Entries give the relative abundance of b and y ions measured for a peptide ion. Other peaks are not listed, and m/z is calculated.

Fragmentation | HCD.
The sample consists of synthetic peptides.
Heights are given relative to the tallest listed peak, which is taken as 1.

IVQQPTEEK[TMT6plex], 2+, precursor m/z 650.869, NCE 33
213.160 / 0.10 <b2>
341.218 / 0.18 <b3>
376.276 / 0.12 <y1>
416.734 / 0.18 <y5(2+)>
469.277 / 0.06 <b4>
480.764 / 0.03 <y6(2+)>
505.318 / 0.14 <y2>
634.361 / 0.06 <y3>
735.409 / 0.07 <y4>
832.461 / 1.00 <y5>
960.520 / 0.09 <y6>
1088.578 / 0.04 <y7>

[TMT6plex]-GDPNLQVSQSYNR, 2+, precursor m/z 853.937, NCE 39
175.119 / 0.15 <y1>
287.192 / 0.09 <b1>
289.162 / 0.03 <y2>
402.219 / 1.00 <b2>
452.225 / 0.03 <y3>
499.271 / 0.02 <b3>
539.257 / 0.04 <y4>
613.314 / 0.14 <b4>
667.316 / 0.02 <y5>
726.398 / 0.08 <b5>
754.348 / 0.07 <y6>
854.457 / 0.39 <b6>
953.525 / 0.04 <b7>
981.475 / 0.04 <y8>
1040.557 / 0.02 <b8>
1094.559 / 0.03 <y9>
1168.616 / 0.01 <b9>
1208.602 / 0.01 <y10>
1305.655 / 0.32 <y11>
1532.754 / 0.01 <b12>

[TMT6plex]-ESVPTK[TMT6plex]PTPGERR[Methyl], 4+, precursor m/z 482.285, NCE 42
173.121 / 0.25 <y2(2+)>
189.135 / 0.74 <y1>
314.680 / 0.25 <y5(2+)>
345.236 / 0.12 <y2>
359.213 / 0.32 <b1>
365.204 / 0.01 <y6(2+)>
413.730 / 0.14 <y7(2+)>
446.245 / 1.00 <b2>
461.275 / 0.16 <y10(3+)>
494.298 / 0.02 <y11(3+)>
523.309 / 0.03 <y12(3+)>
531.300 / 0.04 <y4>
545.313 / 0.92 <b3>
550.839 / 0.47 <b6(2+)>
580.002 / 0.04 <b12(3+)>
592.359 / 0.06 <y8(2+)>
628.353 / 0.21 <y5>
642.366 / 0.03 <b4>
642.883 / 0.03 <y9(2+)>
649.890 / 0.04 <b8(2+)>
691.409 / 0.19 <y10(2+)>
729.400 / 0.03 <y6>
743.414 / 0.08 <b5>
784.460 / 0.05 <y12(2+)>
826.453 / 0.12 <y7>

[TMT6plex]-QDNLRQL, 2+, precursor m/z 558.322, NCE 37
132.102 / 0.04 <y1>
260.160 / 0.10 <y2>
358.229 / 0.23 <b1>
416.262 / 0.11 <y3>
428.746 / 1.00 <b5(2+)>
473.256 / 0.88 <b2>
492.775 / 0.15 <b6(2+)>
529.346 / 0.05 <y4>
587.299 / 0.67 <b3>
643.389 / 0.76 <y5>
700.383 / 0.45 <b4>
758.416 / 0.19 <y6>

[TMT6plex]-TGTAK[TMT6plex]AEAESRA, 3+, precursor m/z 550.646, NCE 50
246.156 / 0.12 <y2>
331.218 / 0.22 <b1>
333.188 / 1.00 <y3>
388.239 / 0.13 <b2>
459.295 / 0.50 <b5(2+)>
462.231 / 0.28 <y4>
489.287 / 0.32 <b3>
494.813 / 0.29 <b6(2+)>
533.268 / 0.34 <y5>
559.335 / 0.55 <b7(2+)>
560.324 / 0.30 <b4>
594.853 / 0.15 <b8(2+)>
659.374 / 0.10 <b9(2+)>
660.359 / 0.07 <y11(2+)>
662.310 / 0.13 <y6>
702.890 / 0.05 <b10(2+)>
733.348 / 0.16 <y7>